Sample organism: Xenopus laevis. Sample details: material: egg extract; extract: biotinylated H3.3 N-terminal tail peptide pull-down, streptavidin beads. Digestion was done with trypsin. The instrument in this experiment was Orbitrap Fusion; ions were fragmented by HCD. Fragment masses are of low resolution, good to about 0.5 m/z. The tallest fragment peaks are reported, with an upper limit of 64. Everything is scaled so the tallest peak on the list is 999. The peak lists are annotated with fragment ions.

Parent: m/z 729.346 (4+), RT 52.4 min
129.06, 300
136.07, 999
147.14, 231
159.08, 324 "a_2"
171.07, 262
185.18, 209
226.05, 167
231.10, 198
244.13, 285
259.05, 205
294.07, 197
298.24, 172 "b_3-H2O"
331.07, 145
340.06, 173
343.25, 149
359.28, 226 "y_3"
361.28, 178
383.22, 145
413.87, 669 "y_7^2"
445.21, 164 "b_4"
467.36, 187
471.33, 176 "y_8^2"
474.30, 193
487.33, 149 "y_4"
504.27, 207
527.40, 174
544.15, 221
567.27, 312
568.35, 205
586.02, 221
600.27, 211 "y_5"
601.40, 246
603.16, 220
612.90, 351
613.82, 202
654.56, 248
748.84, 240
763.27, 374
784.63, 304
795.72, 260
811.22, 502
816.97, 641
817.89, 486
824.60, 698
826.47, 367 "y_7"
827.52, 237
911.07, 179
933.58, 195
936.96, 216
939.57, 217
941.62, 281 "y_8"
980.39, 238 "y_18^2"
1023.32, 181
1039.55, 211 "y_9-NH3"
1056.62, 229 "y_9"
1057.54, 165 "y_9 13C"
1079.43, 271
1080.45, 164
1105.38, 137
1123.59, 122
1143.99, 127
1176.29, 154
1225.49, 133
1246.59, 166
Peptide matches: {"VSEEPGLDKGDGAEECELDDPELKAIR": "90%"}
Monoisotopic mass: 2913.3550 Da | Share of listed intensity explained: 22% | Cleavages seen: 8 of 26 | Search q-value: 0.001 | Order not fixed by the main ion series: V1-E4, P5-K9, G10-L18, P21-E22, A25-R27